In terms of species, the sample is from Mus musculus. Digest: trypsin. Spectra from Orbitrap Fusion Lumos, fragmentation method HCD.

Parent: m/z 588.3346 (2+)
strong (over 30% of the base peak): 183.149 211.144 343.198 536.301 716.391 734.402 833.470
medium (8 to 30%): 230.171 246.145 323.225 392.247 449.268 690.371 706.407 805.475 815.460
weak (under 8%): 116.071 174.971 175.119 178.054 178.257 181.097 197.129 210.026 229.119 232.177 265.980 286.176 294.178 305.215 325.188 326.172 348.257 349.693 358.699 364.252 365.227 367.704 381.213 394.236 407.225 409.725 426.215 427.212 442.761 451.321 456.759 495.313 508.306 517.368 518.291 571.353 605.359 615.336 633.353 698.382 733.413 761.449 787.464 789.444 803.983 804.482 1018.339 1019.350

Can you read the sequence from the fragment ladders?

For the precursor at m/z 588.3346 in charge state 2+, the neutral mass is 1174.655 Da.

Here is the b series, read from the N-terminus and starting from a proton (1.007):
b1 392.247: +391.240 = S with the terminal +304.21
b2 449.268: +57.021 = G
b3 536.301: +87.033 = S
b4 633.353: +97.052 = P
b5 734.402: +101.049 = T
b6 833.470: +99.068 = V
Last b ion to whole peptide (MH+, less water): 324.18 = an unread stretch

That gives (+304.21)-SGSPTV[324.18]; these steps do not settle the rest.

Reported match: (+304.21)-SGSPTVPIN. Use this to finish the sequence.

324.18 = PIN (calculated 324.180)
Whole peptide: calculated 1174.652 Da, measured 1174.655.

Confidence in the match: 0.99
Fragment matches: 183.15 internal PI-CO, 197.13 internal VP, 211.14 internal PI, 229.12 y2-NH3+, 246.15 y2+, 305.22 cleaved tag, 325.19 y3-H2O+, 326.17 y3-NH3+, 343.20 y3+, 364.25 a1+, 392.25 b1+, 449.27 b2+, 508.31 a3+, 518.29 b3-H2O+, 536.30 b3+, 605.36 a4+, 633.35 b4+, 706.41 a5+, 716.39 b5-H2O+, 734.40 b5+, 805.48 a6+, 815.46 b6-H2O+, 833.47 b6+